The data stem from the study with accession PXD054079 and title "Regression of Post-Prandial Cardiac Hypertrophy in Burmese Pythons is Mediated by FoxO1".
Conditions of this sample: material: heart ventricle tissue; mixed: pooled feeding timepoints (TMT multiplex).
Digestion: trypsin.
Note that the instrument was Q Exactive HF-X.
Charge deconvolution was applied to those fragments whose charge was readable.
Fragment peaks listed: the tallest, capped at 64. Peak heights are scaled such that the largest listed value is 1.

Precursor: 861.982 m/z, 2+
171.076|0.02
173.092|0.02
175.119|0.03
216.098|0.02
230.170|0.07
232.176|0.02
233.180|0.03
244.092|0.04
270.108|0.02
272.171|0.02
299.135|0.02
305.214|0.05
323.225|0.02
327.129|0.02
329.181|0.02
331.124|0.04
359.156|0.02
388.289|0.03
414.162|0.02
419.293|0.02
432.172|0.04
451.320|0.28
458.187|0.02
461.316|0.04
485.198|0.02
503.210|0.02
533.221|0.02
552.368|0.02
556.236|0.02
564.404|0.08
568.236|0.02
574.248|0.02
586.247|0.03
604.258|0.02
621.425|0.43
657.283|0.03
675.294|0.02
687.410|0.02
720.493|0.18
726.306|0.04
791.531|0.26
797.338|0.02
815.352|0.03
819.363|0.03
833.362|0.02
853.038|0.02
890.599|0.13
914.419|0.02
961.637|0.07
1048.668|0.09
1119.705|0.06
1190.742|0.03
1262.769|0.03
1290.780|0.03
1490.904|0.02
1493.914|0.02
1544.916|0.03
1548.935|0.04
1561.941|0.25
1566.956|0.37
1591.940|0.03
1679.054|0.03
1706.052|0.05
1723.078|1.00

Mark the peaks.
171.076 = b2-H2O, 173.092 = internal-TA, 216.098 = internal-SQ, 244.092 = internal-QD, 299.135 = b3-H2O, 305.214 = intact tag, 329.181 = internal-ASAV, 331.124 = internal-SQD, 359.156 = internal-DTAA, 414.162 = b4-H2O, 432.172 = b4, 451.320 = y1, 533.221 = b5, 564.404 = y2, 586.247 = b6-H2O, 604.258 = b6, 621.425 = y3, 657.283 = b7-H2O, 675.294 = b7, 720.493 = y4, 791.531 = y5, 815.352 = b9-H2O, 833.362 = b9, 890.599 = y6, 914.419 = b10-H2O, 961.637 = y7, 1048.668 = y8, 1119.705 = y9, 1190.742 = y10

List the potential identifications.
#1 TSQDTAASAVAVGLK[TMTpro], probability 99%